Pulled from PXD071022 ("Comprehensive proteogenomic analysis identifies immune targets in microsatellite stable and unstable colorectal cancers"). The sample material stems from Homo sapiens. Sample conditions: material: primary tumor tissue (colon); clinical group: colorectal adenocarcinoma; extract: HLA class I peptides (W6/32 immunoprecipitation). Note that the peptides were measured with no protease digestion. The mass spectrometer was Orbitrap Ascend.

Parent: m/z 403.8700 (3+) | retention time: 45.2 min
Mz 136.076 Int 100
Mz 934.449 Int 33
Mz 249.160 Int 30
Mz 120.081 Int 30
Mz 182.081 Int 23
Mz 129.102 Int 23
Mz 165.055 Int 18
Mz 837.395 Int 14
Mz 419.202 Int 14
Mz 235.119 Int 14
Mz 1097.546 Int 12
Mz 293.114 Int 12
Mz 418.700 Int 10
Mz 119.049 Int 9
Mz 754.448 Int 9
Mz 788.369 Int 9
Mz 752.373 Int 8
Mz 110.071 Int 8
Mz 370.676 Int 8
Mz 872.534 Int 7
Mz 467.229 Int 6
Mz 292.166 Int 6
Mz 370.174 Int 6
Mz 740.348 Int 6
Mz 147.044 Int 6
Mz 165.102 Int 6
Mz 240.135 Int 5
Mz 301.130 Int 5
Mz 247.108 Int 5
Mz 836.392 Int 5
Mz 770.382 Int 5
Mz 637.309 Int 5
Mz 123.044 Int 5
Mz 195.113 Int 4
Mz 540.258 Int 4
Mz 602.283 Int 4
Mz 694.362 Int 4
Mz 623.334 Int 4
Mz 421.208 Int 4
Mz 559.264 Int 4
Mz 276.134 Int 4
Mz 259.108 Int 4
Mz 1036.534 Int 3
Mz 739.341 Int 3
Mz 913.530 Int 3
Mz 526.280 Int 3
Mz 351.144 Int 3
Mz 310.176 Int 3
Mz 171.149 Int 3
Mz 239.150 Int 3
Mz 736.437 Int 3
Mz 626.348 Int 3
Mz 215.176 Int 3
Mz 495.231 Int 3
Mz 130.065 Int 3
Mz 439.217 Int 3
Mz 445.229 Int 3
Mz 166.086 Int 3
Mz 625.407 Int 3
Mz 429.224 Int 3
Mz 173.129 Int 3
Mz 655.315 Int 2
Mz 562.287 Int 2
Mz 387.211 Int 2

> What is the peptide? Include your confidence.
1) YLPPHYKEY: firm, 99%

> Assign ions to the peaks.
ion	m/z
H immonium	110.07
Y immonium	136.08
y1	182.08
a2	249.16
y2-18	293.11
y5^2	370.17
y6^2	418.70
y3-18	421.21
int(HYK)	429.22
y3	439.22
y7^2	467.23
int(PPHY)	495.23
int(PHYK)	526.28
y4	602.28
int(PPHYK)	623.33
int(PHYKE)	655.32
y5	739.34
int(PPHYKE)	752.37
y6	836.39

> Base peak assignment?
You are looking at Y immonium at m/z 136.076, which corresponds to the immonium ion of tyrosine.